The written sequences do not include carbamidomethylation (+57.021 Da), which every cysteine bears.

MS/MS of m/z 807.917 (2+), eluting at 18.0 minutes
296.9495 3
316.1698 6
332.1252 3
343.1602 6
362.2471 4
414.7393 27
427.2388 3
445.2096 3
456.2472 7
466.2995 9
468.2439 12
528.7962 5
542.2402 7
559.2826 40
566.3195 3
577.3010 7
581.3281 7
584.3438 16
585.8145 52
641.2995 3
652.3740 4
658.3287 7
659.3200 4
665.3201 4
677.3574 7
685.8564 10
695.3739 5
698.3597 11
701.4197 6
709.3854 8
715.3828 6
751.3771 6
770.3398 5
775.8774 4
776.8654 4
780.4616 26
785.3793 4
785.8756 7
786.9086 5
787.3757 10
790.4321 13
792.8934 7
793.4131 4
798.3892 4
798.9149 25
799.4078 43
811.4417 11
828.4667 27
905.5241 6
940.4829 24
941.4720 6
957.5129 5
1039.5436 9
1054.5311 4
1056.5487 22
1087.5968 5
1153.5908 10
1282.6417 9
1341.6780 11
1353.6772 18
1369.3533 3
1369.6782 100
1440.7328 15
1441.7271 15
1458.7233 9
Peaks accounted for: b3 = 316.1698, internal MAE = 332.1252, internal ENV = 343.1602, y7(2+) = 414.7393, b4 = 445.2096, internal NVEL = 456.2472, y9(2+) = 528.7962, y5 = 559.2826, b10(2+) = 577.3010, y10(2+) = 585.8145, b6-NH3 = 641.2995, b6 = 658.3287, y12(2+) = 685.8564, y6-NH3 = 698.3597, y6 = 715.3828, y13(2+) = 751.3771, b7-NH3 = 770.3398, b7 = 787.3757, prec-H2O(2+) = 798.9149, prec-NH3(2+) = 799.4078, y7-NH3 = 811.4417, y7 = 828.4667, y8-NH3 = 940.4829, y8 = 957.5129, b9-NH3 = 1039.5436, b9 = 1056.5487, b10 = 1153.5908, y11-NH3 = 1282.6417, a12 = 1341.6780, y12-NH3 = 1353.6772, b12 = 1369.6782, b13 = 1440.7328, b13 isotope = 1441.7271
Putative peptide: IMAENVELRPSEAR
Confidence in the match: high, 99%
Alternatives: none in contention
Elemental formula: C67H115N21O23S | Monoisotopic mass: 1613.8195 Da | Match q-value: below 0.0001 | Protein match: Uncharacterized protein (MXAN_4211, Q1D4N7) | Protein positions: 339-352 | Residues the ladder does not order: S11-E12

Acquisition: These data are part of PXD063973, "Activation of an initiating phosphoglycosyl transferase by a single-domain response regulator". In terms of species, the sample is from Myxococcus xanthus DK 1622. The digest was prepared with trypsin. Setup: Orbitrap Exploris 480, HCD.